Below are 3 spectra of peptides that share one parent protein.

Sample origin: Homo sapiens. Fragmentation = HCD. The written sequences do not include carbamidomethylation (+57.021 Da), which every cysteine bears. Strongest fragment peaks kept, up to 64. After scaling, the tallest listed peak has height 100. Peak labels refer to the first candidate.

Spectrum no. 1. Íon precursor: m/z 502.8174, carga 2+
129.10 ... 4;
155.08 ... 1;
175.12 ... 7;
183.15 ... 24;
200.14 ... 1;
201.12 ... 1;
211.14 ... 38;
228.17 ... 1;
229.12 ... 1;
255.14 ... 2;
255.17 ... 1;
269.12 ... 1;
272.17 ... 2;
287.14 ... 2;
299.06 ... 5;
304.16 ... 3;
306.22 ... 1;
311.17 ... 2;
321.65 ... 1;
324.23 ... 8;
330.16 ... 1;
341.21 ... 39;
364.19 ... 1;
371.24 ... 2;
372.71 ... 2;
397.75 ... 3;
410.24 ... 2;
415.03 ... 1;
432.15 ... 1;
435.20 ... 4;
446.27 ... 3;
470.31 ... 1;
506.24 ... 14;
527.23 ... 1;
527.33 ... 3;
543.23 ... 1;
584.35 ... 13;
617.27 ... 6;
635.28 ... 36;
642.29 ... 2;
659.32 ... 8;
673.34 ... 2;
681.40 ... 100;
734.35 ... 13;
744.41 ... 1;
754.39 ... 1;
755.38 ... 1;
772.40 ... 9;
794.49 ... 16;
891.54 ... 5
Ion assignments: 175.12 (y1); 272.17 (y2); 371.24 (y3); 470.31 (y4); 527.33 (y5); 584.35 (y6); 681.40 (y7); 341.21 (y7²⁺); 794.49 (y8); 397.75 (y8²⁺); 891.54 (y9); 446.27 (y9²⁺); 211.14 (b2); 324.23 (b3); 255.14 (y2-NH3); 306.22 (b3-H2O); 183.15 (a2); 155.08 (internal PG); 311.17 (internal PGGV); 410.24 (internal PGGVV)
Putative IDs:
1. LPLPGGVVPR [99%]

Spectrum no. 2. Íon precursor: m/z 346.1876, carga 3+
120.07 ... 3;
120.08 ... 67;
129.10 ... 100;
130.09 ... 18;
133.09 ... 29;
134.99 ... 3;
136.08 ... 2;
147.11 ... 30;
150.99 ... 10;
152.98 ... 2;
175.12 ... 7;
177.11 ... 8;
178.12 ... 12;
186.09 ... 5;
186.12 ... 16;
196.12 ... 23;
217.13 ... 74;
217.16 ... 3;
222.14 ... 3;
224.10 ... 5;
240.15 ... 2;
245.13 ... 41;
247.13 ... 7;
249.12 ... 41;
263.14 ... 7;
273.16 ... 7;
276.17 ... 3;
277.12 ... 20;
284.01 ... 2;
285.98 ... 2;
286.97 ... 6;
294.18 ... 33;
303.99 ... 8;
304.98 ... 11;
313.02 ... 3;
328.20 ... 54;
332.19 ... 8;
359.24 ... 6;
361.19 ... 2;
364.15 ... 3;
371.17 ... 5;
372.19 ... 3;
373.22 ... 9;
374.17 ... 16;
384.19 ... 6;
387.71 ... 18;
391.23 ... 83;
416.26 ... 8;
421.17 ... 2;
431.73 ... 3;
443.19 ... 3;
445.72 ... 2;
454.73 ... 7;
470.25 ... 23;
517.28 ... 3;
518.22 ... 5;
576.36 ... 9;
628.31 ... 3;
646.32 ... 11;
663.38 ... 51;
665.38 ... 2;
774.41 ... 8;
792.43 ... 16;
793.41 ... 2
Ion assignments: 147.11 (y1); 294.18 (y2); 391.23 (y3); 196.12 (y3²⁺); 576.36 (y5); 663.38 (y6); 332.19 (y6²⁺); 792.43 (y7); 470.25 (y8²⁺); 245.13 (b2); 374.17 (b3); 518.22 (b5); 646.32 (b6); 372.19 (b7²⁺); 445.72 (b8²⁺); 129.10 (y1-H2O); 130.09 (y1-NH3); 276.17 (y2-H2O); 373.22 (y3-H2O); 774.41 (y7-H2O); 387.71 (y7-H2O²⁺); 443.19 (b4-H2O); 628.31 (b6-H2O); 217.13 (a2); 186.12 (internal GK); 249.12 (internal FE-CO); 273.16 (internal SGK); 277.12 (internal FE); 364.15 (internal FES); 421.17 (internal FESG); 120.08 (imm F)
Putative IDs:
1. PFESGKPFK [99%]

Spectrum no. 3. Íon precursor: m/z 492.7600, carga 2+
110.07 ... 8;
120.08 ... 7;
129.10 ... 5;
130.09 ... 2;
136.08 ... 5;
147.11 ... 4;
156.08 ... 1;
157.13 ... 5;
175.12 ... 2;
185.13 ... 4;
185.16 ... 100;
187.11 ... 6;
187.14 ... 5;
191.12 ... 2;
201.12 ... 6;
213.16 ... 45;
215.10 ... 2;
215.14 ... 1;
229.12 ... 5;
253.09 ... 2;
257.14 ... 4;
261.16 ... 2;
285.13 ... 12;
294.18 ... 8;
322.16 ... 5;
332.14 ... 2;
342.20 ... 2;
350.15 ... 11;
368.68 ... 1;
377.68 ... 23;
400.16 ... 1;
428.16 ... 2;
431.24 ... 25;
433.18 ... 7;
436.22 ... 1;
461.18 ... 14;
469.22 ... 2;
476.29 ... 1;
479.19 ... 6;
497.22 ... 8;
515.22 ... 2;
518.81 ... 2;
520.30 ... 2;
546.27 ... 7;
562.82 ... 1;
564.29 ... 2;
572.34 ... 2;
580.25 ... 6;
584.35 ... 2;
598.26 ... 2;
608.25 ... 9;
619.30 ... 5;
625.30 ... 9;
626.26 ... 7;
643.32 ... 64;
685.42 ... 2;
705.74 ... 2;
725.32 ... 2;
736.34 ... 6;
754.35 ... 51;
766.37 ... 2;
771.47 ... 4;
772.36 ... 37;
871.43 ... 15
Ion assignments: 147.11 (y1); 294.18 (y2); 431.24 (y3); 546.27 (y4); 643.32 (y5); 322.16 (y5²⁺); 772.36 (y6); 871.43 (y7); 436.22 (y7²⁺); 213.16 (b2); 342.20 (b3); 129.10 (y1-H2O); 130.09 (y1-NH3); 625.30 (y5-H2O); 754.35 (y6-H2O); 377.68 (y6-H2O²⁺); 185.16 (a2); 201.12 (internal VE-CO); 229.12 (internal VE); 253.09 (internal DH); 257.14 (internal HF-CO); 285.13 (internal HF); 350.15 (internal PDH); 400.16 (internal DHF); 497.22 (internal PDHF); 110.07 (imm H); 120.08 (imm F)
Putative IDs:
1. LVEPDHFK [99%]

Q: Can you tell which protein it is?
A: Galectin-3 (LGALS3, P17931).

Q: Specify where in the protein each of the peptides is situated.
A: LPLPGGVVPR (120-129), PFESGKPFK (191-199), LVEPDHFK (203-210).

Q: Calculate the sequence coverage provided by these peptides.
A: The sequence coverage is 27 of 250 residues, equal to 11%.